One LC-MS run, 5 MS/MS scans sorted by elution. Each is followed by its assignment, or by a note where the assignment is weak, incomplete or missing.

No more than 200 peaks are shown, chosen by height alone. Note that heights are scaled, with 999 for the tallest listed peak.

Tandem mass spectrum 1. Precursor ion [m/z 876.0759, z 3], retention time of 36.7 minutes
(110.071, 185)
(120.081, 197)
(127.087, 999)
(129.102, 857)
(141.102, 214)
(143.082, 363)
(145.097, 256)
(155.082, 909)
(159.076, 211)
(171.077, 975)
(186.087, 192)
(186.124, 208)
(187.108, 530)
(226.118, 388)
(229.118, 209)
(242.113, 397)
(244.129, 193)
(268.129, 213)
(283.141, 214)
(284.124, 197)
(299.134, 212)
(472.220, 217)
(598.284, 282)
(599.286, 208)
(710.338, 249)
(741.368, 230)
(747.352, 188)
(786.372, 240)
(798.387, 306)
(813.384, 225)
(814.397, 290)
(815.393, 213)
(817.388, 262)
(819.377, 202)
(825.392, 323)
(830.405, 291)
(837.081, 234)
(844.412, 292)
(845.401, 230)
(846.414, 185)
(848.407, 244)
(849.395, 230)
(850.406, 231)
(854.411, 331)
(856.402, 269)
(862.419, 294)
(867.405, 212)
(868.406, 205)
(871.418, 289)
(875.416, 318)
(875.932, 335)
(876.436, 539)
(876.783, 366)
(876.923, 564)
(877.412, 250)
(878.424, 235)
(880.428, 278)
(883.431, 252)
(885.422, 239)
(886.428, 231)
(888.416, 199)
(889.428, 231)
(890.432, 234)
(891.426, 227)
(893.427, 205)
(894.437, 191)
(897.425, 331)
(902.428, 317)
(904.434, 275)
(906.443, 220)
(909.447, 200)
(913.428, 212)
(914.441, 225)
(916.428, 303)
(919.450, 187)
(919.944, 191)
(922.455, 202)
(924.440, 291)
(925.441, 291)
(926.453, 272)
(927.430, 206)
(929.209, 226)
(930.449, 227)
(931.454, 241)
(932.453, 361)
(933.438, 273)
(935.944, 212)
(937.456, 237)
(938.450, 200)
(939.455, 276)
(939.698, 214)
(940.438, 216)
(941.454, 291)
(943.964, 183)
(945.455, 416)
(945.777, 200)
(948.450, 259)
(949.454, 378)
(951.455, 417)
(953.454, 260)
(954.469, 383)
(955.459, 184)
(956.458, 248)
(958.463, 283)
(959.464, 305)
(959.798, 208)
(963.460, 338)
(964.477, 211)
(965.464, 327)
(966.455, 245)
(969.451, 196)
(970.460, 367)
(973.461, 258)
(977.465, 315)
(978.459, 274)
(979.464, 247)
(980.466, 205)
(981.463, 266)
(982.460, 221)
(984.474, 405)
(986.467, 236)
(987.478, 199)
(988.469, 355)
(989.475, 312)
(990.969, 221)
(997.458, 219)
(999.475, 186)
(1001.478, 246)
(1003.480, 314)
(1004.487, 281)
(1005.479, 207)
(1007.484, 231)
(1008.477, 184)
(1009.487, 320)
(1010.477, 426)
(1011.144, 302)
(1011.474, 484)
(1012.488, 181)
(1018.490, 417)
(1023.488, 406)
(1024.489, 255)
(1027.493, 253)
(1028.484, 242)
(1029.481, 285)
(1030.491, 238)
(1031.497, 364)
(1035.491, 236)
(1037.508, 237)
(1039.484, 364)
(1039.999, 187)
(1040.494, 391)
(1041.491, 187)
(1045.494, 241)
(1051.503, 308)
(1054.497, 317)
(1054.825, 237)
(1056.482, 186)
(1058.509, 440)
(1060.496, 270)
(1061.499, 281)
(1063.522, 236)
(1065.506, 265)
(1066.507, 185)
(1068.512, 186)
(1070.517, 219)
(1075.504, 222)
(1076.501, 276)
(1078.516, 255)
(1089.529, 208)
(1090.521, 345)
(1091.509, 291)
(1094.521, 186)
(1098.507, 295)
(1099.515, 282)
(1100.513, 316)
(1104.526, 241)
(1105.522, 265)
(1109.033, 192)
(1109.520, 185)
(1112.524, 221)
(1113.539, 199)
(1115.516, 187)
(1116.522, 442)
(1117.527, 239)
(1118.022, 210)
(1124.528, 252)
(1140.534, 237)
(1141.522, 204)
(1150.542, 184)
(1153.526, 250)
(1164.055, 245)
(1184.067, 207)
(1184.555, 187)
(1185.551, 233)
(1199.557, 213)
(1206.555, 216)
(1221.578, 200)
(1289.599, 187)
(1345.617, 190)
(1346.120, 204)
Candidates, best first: no confident match

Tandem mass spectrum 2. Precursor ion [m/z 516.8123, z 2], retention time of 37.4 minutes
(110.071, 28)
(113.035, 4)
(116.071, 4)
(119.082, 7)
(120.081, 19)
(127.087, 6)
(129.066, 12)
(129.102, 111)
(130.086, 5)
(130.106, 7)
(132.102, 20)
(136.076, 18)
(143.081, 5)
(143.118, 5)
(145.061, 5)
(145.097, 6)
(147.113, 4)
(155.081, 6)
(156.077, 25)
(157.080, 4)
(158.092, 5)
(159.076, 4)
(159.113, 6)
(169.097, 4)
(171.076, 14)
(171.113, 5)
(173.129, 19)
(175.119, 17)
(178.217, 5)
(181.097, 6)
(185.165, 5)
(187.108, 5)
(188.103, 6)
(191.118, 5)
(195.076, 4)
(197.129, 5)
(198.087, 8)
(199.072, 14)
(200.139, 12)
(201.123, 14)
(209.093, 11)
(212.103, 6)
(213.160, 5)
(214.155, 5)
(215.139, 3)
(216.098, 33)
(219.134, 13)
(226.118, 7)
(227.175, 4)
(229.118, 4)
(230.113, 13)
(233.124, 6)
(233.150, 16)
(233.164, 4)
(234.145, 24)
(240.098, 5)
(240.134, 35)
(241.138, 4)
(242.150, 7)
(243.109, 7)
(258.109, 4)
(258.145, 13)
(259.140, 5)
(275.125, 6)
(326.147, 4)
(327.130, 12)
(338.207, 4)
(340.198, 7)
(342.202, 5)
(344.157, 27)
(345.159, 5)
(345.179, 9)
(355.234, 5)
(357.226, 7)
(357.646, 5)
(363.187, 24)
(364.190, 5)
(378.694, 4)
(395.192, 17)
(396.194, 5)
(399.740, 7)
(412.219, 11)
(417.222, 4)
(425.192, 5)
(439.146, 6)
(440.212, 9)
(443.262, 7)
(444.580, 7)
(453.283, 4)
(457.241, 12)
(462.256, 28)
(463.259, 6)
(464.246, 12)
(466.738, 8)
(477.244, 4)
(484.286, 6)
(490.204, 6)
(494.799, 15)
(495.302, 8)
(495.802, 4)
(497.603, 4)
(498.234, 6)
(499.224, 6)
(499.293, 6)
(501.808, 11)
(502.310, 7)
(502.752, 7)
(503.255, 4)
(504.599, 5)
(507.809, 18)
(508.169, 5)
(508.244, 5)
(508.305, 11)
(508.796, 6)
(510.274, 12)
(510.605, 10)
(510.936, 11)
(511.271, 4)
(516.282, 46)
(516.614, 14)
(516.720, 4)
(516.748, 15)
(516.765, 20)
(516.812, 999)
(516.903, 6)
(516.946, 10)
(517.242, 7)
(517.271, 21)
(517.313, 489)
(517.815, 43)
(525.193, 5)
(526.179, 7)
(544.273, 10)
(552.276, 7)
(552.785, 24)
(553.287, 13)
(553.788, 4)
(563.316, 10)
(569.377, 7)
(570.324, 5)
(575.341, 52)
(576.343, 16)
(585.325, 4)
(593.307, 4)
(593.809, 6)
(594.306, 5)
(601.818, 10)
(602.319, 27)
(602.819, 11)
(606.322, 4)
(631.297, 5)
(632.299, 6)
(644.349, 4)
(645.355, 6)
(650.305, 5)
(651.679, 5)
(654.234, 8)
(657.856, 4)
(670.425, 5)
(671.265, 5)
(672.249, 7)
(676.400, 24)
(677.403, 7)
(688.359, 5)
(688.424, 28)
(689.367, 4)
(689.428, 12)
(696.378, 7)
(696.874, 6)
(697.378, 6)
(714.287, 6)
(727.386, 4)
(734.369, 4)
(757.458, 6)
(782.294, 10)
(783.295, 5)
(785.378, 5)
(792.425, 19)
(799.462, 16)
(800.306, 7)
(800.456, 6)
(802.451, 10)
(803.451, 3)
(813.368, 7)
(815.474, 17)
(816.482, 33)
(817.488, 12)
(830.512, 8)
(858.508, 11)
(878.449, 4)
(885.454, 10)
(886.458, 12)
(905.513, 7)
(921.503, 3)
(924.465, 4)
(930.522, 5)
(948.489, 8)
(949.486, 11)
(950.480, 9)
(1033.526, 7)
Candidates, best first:
1) SLRLVTSTR | strong, 90%
Annotated peaks: 158.092 y(1)-NH3, 173.129 a(2), 175.119 y(1), 201.123 b(2), 259.140 y(2)-NH3, 340.198 b(3)-NH3, 357.226 b(3), 453.283 b(4)-NH3, 464.246 y(4), 507.809 precursor-H2O 2+, 516.812 precursor 2+, 563.316 y(5), 569.377 b(5), 670.425 b(6), 676.400 y(6), 677.403 y(6) isotope, 757.458 b(7), 815.474 y(7)-NH3, 830.512 a(8), 858.508 b(8)

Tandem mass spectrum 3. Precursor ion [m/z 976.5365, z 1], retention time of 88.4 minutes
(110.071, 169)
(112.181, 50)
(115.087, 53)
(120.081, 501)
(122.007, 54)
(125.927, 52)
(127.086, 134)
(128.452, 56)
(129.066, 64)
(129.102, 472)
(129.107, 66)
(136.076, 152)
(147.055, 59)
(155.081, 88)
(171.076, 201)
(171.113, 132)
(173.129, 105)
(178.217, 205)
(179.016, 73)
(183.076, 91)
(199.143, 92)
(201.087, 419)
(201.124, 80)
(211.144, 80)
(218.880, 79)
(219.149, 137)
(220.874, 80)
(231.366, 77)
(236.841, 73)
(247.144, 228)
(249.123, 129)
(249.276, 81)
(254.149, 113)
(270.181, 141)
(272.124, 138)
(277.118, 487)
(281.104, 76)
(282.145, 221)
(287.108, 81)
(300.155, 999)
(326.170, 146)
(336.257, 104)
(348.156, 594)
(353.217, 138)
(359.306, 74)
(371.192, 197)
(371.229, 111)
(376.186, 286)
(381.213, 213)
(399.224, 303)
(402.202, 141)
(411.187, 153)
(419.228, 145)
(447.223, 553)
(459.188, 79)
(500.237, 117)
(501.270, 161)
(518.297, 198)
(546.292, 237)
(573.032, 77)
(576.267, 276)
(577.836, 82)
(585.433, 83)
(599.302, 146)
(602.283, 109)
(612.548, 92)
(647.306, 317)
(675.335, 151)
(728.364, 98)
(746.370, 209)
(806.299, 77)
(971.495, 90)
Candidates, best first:
1) EAVVFEAVL | strong, 90%
Annotated peaks: 120.081 immonium F, 201.087 b(2), 270.181 internal-AVV, 300.155 b(3), 348.156 internal-FEA, 371.229 a(4), 376.186 internal-VFE, 381.213 b(4)-H2O, 399.224 b(4), 447.223 internal-VFEA, 518.297 a(5), 546.292 b(5), 675.335 b(6), 728.364 b(7)-H2O, 746.370 b(7)

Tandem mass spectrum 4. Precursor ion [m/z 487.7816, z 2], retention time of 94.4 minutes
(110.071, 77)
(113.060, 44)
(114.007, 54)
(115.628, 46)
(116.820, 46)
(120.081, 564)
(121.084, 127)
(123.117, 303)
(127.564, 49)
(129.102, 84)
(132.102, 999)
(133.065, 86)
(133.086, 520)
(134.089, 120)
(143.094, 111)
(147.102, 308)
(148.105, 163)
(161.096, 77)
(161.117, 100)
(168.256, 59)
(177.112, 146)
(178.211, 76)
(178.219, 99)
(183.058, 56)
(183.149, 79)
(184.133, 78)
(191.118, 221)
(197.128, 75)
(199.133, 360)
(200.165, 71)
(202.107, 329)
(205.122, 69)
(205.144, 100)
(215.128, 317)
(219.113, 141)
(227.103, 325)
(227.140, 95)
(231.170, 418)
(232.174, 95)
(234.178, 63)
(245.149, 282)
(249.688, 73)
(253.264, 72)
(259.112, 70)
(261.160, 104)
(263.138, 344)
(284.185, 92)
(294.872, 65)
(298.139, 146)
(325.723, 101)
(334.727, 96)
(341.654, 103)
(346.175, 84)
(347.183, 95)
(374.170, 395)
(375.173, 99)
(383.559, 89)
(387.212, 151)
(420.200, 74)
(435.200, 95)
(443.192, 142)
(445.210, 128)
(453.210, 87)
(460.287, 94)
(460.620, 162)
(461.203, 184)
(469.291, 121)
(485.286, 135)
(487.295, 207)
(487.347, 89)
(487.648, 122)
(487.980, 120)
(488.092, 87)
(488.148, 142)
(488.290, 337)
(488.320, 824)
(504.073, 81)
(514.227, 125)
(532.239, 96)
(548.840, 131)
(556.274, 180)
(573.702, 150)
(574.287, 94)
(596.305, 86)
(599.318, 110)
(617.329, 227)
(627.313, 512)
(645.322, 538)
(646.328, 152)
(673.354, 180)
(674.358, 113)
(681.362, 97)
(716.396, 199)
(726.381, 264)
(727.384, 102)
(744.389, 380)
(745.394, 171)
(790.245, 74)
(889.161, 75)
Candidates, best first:
1) APEFSIVVL | strong, 95%
Annotated peaks: 120.081 immonium F, 121.084 immonium F isotope, 132.102 y(1), 231.170 y(2), 232.174 y(2) isotope, 298.139 b(3), 374.170 internal-PEF, 375.173 internal-PEF isotope, 445.210 b(4), 461.203 internal-PEFS, 514.227 b(5)-H2O, 532.239 b(5), 574.287 internal-PEFSI, 617.329 a(6), 627.313 b(6)-H2O, 645.322 b(6), 646.328 b(6) isotope, 673.354 internal-PEFSIV, 674.358 internal-PEFSIV isotope, 716.396 a(7), 726.381 b(7)-H2O, 727.384 b(7)-H2O isotope, 744.389 b(7), 745.394 b(7) isotope

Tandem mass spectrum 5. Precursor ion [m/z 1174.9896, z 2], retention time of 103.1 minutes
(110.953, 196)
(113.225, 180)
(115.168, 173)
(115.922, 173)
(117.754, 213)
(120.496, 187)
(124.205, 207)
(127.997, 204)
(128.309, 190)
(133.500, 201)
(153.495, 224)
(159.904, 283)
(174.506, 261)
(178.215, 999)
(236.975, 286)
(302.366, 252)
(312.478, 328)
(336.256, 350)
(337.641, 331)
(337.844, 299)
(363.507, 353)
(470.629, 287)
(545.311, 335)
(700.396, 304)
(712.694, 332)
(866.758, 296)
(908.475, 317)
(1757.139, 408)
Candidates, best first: none found

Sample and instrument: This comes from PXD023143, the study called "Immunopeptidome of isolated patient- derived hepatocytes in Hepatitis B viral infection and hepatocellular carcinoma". This sample is of Homo sapiens origin. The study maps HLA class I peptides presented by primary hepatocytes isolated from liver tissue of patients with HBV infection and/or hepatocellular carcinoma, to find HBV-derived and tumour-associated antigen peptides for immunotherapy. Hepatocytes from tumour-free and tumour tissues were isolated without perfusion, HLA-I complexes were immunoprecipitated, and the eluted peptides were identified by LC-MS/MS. Sample conditions: extract: HLA-I bound peptides (immunoprecipitation). Protease: none. Fragmentation by HCD; spectra measured on Orbitrap Fusion Lumos.